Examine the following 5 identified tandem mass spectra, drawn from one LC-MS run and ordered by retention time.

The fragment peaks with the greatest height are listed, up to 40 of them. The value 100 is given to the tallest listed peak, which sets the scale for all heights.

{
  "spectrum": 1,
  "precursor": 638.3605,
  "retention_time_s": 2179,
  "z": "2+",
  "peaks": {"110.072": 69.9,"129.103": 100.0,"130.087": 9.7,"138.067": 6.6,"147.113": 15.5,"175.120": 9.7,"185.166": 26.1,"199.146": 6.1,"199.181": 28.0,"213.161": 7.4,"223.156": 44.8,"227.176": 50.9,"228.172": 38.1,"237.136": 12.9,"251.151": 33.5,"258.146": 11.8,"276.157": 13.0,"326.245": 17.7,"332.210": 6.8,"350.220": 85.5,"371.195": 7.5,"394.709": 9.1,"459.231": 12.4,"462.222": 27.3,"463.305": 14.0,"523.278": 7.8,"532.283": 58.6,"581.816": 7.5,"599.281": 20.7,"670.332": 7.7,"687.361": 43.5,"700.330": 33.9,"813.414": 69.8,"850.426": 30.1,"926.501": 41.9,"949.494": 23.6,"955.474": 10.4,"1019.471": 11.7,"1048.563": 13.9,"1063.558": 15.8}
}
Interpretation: LVHIITHGEEK
How sure: 99%
Theoretical neutral mass: 1274.6983 Da
Order taken from the database: G8-E9
Ions assigned: 110.072: imm H, 129.103: y1-H2O, 130.087: y1-NH3, 147.113: y1, 185.166: a2, 199.181: II-CO internal, 213.161: b2, 223.156: HI-CO internal, 227.176: II internal, 237.136: VH internal, 251.151: HI internal, 258.146: y2-H2O, 276.157: y2, 332.210: b3-H2O, 350.220: b3, 462.222: y4, 463.305: b4, 523.278: y9-H2O++, 532.283: y9++, 581.816: y10++, 599.281: y5, 700.330: y6, 813.414: y7, 926.501: y8, 1063.558: y9

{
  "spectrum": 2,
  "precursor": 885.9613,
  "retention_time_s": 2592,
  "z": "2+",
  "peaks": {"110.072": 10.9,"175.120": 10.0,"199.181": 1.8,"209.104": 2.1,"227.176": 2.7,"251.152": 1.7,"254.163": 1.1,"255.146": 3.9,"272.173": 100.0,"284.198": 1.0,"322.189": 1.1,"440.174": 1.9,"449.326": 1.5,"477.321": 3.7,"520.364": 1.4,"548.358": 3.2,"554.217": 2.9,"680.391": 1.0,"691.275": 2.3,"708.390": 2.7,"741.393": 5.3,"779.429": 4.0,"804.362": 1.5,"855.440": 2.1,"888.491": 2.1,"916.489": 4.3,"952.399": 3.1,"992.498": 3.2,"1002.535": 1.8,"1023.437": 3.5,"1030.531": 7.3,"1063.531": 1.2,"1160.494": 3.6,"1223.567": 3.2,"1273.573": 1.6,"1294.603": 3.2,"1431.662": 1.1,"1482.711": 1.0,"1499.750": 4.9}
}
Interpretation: LLLHAC(+57.02)AHNPTGVDPR
How sure: 99%
Theoretical neutral mass: 1769.8995 Da
Order taken from the database: P10-D14
Ions assigned: 110.072: imm H, 175.120: y1, 199.181: a2, 209.104: HA internal, 227.176: b2, 251.152: LH internal, 254.163: y2-H2O, 255.146: y2-NH3, 272.173: y2, 322.189: LHA internal, 440.174: HAC(+57.02)A internal, 449.326: a4, 477.321: b4, 520.364: a5, 548.358: b5, 680.391: a6, 708.390: b6, 741.393: y7, 779.429: b7, 855.440: y8, 888.491: a8, 916.489: b8, 992.498: y9, 1002.535: a9, 1030.531: b9, 1063.531: y10, 1223.567: y11, 1294.603: y12, 1431.662: y13, 1482.711: b14-NH3, 1499.750: b14

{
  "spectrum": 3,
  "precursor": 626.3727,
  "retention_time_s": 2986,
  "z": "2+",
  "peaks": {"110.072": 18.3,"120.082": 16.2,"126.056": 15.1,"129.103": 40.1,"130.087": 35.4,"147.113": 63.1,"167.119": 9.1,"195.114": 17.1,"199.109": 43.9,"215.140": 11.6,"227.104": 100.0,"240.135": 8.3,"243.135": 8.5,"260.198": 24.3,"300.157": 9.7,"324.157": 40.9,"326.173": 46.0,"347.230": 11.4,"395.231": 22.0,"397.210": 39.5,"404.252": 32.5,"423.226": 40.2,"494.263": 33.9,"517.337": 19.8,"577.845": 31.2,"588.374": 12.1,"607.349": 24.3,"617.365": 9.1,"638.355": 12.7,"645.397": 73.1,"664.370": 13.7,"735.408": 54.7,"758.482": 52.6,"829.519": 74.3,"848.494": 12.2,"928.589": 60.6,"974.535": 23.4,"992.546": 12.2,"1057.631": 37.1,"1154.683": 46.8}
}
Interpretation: PPEVAIGALGSIK
How sure: 99%
Theoretical neutral mass: 1250.7234 Da
Order taken from the database: none
Ions assigned: 129.103: y1-H2O, 130.087: y1-NH3, 147.113: y1, 167.119: a2, 195.114: b2, 199.109: PE-CO internal, 227.104: PE internal, 260.198: y2, 300.157: EVA internal, 324.157: b3, 326.173: PEV internal, 347.230: y3, 395.231: a4, 397.210: PEVA internal, 404.252: y4, 423.226: b4, 494.263: b5, 517.337: y5, 577.845: y12++, 588.374: y6, 607.349: b6, 617.365: precursor-H2O++, 645.397: y7, 664.370: b7, 735.408: b8, 758.482: y8, 829.519: y9, 848.494: b9, 928.589: y10, 974.535: b11-H2O, 992.546: b11, 1057.631: y11, 1154.683: y12

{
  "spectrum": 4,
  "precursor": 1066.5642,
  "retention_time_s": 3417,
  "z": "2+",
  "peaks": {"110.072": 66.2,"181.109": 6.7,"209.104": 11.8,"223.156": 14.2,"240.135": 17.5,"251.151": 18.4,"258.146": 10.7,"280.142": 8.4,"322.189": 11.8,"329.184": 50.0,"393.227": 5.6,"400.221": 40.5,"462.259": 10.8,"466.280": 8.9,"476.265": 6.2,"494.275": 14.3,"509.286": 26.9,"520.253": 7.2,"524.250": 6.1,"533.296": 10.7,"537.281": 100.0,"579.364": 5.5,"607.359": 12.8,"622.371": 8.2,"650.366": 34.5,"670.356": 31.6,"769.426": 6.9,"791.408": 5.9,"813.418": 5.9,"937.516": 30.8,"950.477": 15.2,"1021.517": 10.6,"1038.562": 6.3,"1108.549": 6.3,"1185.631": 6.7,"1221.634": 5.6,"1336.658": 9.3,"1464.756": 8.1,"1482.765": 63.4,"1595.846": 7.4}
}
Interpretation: (+43.01)-TLAAHLPAEFTPAVHASLDK
How sure: 99%
Theoretical neutral mass: 2131.1062 Da
Order taken from the database: T1-L2, P7-E9, P12-A13, S17-K20
Ions assigned: 110.072: imm H, 181.109: AH-CO internal, 209.104: AH internal, 223.156: HL-CO internal, 240.135: b2-H2O, 251.151: HL internal, 258.146: b2, 280.142: AAH internal, 322.189: AHL internal, 329.184: b3, 393.227: LAAH internal, 400.221: b4, 462.259: y4, 476.265: PAVHA internal, 509.286: a5, 533.296: y5, 537.281: b5, 622.371: a6, 650.366: b6, 670.356: y6, 769.426: y7, 937.516: y9, 1038.562: y10, 1185.631: y11, 1464.756: y14-H2O, 1482.765: y14, 1595.846: y15

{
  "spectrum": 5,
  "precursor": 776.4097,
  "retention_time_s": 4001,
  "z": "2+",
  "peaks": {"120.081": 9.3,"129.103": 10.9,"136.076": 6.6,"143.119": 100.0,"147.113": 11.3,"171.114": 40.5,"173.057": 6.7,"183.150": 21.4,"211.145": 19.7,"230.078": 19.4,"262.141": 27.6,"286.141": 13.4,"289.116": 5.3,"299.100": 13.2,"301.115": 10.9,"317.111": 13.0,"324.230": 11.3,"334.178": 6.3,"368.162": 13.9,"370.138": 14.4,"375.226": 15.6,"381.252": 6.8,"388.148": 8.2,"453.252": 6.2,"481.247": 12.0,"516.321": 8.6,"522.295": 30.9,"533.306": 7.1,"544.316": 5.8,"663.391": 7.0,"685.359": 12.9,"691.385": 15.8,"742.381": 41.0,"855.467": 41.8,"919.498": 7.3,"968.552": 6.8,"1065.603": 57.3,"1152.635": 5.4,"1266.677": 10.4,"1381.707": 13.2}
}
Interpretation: AVDGGSPILGYFIDK
How sure: 99%
Theoretical neutral mass: 1550.7981 Da
Order taken from the database: A1-V2
Ions assigned: 120.081: imm F, 129.103: y1-H2O, 136.076: imm Y, 143.119: a2, 147.113: y1, 171.114: b2, 173.057: DG internal, 183.150: PI-CO internal, 211.145: PI internal, 230.078: DGG internal, 262.141: y2, 286.141: b3, 317.111: DGGS internal, 324.230: PIL internal, 334.178: LGY internal, 368.162: GYF internal, 375.226: y3, 381.252: PILG internal, 481.247: LGYF internal, 522.295: y4, 533.306: y9++, 544.316: PILGY internal, 685.359: y5, 691.385: PILGYF internal, 742.381: y6, 855.467: y7, 968.552: y8, 1065.603: y9, 1152.635: y10, 1266.677: y12, 1381.707: y13

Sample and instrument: Sample from Homo sapiens. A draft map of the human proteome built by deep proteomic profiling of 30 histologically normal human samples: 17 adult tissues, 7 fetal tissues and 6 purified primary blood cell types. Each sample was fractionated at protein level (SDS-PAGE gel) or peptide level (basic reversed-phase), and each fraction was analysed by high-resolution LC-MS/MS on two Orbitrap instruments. Recorded for this sample: clinical group: histologically normal; time: adult; material: heart; extract: basic reversed-phase peptide fractionation; method: basic reversed-phase fractionation, LTQ Orbitrap Velos; fraction: 16. Fragmentation used: HCD.